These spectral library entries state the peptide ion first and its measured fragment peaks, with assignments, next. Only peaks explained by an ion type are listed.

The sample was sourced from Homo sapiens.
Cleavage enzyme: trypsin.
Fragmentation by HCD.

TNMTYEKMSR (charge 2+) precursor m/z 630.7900
175.120 131 y1
216.098 875 b2
247.107 76 int. TY-H2O
262.150 72 y2
265.119 116 int. TY
393.193 277 y3
514.239 122 y8-H2O(2+)
521.287 631 y4
523.245 189 y8(2+)
580.265 108 y9(2+)
650.328 339 y5
813.393 513 y6
914.444 999 y7
1045.480 799 y8
Confidence in the match: secure

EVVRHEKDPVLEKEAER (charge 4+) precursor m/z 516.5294
102.055 230 a1
110.071 297 immonium H
169.133 109 int. PV-CO
175.119 197 y1
197.128 109 int. PV
201.124 336 a2
229.118 90 b2
240.134 125 int. EK-H2O
258.146 81 int. EK
316.673 106 y5(2+)
375.198 300 y3
437.735 93 y7(2+)
488.258 139 b8-H2O(2+)
488.759 168 b8-H2O(2+) isotope
497.258 233 b8(2+)
504.240 631 y4
512.026 814 p-H2O(4+)
512.277 999 p-NH3(4+)
535.796 303 y9(2+)
545.785 81 b9(2+)
586.308 182 b10-H2O(2+)
595.322 240 b10(2+)
612.341 159 y15(3+)
632.337 331 y5
642.865 139 b11-H2O(2+)
657.362 116 y11(2+)
761.376 236 y6
Confidence in the match: secure

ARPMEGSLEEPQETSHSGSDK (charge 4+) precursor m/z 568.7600
129.102 28 y1-H2O
147.112 80 y1
198.124 33 int. PQ-CO
211.119 118 b2-NH3
226.119 160 int. PQ
228.145 76 b2
231.097 29 int. ET
241.081 33 int. EE-H2O
243.134 63 int. LE
258.108 22 int. QE
259.092 84 int. EE
262.139 23 y2
337.150 63 int. EPQ-H2O
355.163 77 int. EPQ
356.165 88 b7-H2O(2+)
365.171 70 b7(2+)
391.511 239 y11(3+)
406.196 49 y4
412.706 26 b8-H2O(2+)
456.242 49 b4
465.202 23 y9-H2O(2+)
474.200 25 y9(2+)
486.236 28 b9(2+)
493.224 113 y5
529.231 76 y10-H2O(2+)
529.723 108 y10-NH3(2+)
538.235 54 y10(2+)
577.757 85 y11-H2O(2+)
585.276 116 b5
586.762 999 y11(2+)
630.282 74 y6
642.284 385 y12-H2O(2+)
701.340 91 a7
706.801 79 y13-H2O(2+)
711.324 299 b7-H2O
715.806 97 y13(2+)
717.316 100 y7
729.335 510 b7
772.342 22 y14(2+)
814.425 93 a8
818.364 165 y8
842.421 182 b8
929.386 32 y9-H2O
943.464 23 a9
947.406 218 y9
971.463 136 b9
1075.461 75 y10
1172.521 69 y11
Confidence in the match: secure

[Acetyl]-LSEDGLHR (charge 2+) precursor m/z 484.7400
110.072 110 immonium H
128.108 533 a1
156.102 253 b1
157.109 24 y1-H2O
158.094 15 y1-NH3
175.120 440 y1
189.088 241 int. SE-CO
199.072 96 int. SE-H2O
217.083 262 int. SE
225.124 157 b2-H2O
241.645 85 y4(2+)
243.135 106 b2
251.150 14 int. LH
294.168 44 y2-H2O
295.153 19 y2-NH3
299.159 52 y5(2+)
312.179 285 y2
332.110 102 int. SED
354.166 62 b3-H2O
354.676 154 y6-H2O(2+)
363.681 15 y6(2+)
389.132 24 int. SEDG
398.192 58 y7-H2O(2+)
407.197 184 y7(2+)
425.265 73 y3
464.273 14 y4-H2O
465.257 48 y4-NH3
475.740 51 p-H2O(2+)
482.285 999 y4
526.213 19 b5-H2O
579.304 45 y5-H2O
580.289 46 y5-NH3
597.312 791 y5
708.348 62 y6-H2O
726.354 250 y6
795.375 108 y7-H2O
813.387 668 y7
Confidence in the match: probable

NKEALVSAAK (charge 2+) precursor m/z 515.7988
129.102 999 y1-H2O
130.086 188 y1-NH3
147.113 287 y1
200.140 53 y2-H2O
201.087 76 int. EA
218.150 190 y2
225.135 54 b2-H2O
226.119 280 b2-NH3
240.135 148 int. KE-H2O
243.145 182 b2
258.144 73 int. KE
289.187 109 y3
314.171 130 int. EAL
329.181 73 int. KEA
354.177 95 b3-H2O
355.161 132 b3-NH3
371.230 46 int. ALVS
372.188 199 b3
376.219 433 y4
442.266 59 int. KEAL
443.226 43 b4
458.776 95 y9(2+)
475.287 243 y5
507.287 63 p-NH3(2+)
588.374 144 y6
659.412 458 y7
770.441 114 y8-H2O
788.452 704 y8
Confidence in the match: secure

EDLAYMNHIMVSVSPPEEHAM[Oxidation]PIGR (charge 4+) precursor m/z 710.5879
110.072 90 immonium H
136.076 70 immonium Y
157.098 151 int. SP-CO
159.114 120 int. VS-CO
185.093 72 int. SP
187.108 94 int. VS
227.067 231 b2-H2O
232.141 75 y2
245.078 300 b2
252.110 65 int. NH
274.140 53 int. SVS
324.156 62 int. PPE
340.151 397 b3-H2O
356.148 62 int. PEE
358.161 93 b3
365.192 82 int. NHI
383.150 101 int. MNH
399.208 70 y7(2+)
411.189 291 b4-H2O
417.206 98 y11(3+)
442.279 405 y4
453.199 70 int. PPEE
496.237 93 int. MNHI
525.317 178 y5-CH4SO
544.779 276 y10-CH4SO(2+)
546.217 52 int. YMNH
574.250 68 b5-H2O
576.779 297 y10(2+)
589.323 59 y5
593.306 836 y11-CH4SO(2+)
596.356 207 y6-CH4SO
616.300 73 y11-H2O(2+)
625.306 999 y11(2+)
636.822 176 y12-CH4SO(2+)
659.298 106 b11(2+)
660.344 131 y6
668.822 416 y12(2+)
733.412 159 y7-CH4SO
761.873 66 y14(2+)
797.419 82 y7
862.462 83 y8-CH4SO
926.443 74 y8
956.391 60 b8-H2O
991.505 88 y9-CH4SO
1055.501 63 y9
1069.481 161 b9-H2O
1088.556 258 y10-CH4SO
1152.555 165 y10
1185.603 81 y11-CH4SO
1200.532 69 b10-H2O
1249.601 101 y11
Confidence in the match: secure